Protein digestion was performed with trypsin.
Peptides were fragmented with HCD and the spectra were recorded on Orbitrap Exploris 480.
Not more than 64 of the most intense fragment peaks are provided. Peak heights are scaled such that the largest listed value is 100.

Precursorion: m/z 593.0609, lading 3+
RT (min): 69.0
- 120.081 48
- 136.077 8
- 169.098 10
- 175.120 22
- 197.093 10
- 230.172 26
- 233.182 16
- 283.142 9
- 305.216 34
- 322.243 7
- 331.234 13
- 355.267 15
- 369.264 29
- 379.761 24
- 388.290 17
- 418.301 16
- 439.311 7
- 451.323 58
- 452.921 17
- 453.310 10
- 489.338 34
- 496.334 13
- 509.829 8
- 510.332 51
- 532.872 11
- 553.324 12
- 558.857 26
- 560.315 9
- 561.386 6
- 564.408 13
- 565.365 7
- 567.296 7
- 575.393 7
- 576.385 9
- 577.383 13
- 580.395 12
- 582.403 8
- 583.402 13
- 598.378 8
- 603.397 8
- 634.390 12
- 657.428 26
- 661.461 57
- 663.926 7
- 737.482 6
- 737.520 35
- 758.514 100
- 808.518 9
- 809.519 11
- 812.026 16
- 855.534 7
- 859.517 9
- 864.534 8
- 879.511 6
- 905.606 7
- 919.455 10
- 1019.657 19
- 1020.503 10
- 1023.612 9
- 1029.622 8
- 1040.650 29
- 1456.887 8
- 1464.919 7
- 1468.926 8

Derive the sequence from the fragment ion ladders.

A precursor at m/z 593.0609 with charge 3+ means a neutral mass of 1776.161 Da.

From the C-terminus, the y series, with water plus one proton (19.018) as its origin:
y1 451.323: +432.305 = K(+304.21)
y2 564.408: +113.085 = L/I
y3 661.461: +97.053 = P
y4 758.514: +97.053 = P
y(n) 1040.650: +282.136 = a stretch of undetermined residues
Taking the last y ion from MH+ leaves 736.52 = K(+304.21) with the terminal +304.21

The b series is read from the N-terminus and starts from a proton (1.007):
b1 737.520: +736.513 = K(+304.21) with the terminal +304.21
b3 905.606: +168.086 = a mass that would fit A + P
b4 1019.657: +114.051 = N

The steps fix [+304.2071]-K[+304.2071]<168.086>NPPLK[+304.2071], where a mass stands for residues that they leave open. L is written for L/I.

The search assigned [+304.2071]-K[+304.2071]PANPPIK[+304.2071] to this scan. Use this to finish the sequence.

PA weighs 168.090, for the gap of 168.086.
Peptide mass: 1776.144 Da (calculated).

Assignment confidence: 0.99
Interpreted peaks:
169.098: int. PA
283.142: int. PAN
305.216: whole tag
331.234: y3++
369.264: b1++
379.761: y4++
451.323: y1
453.310: b3++
510.332: b4++
558.857: b5++
564.408: y2
598.378: b6-H2O++
661.461: y3
663.926: b7++
737.520: b1
758.514: y4
855.534: y5-NH3
905.606: b3
1019.657: b4
1040.650: y7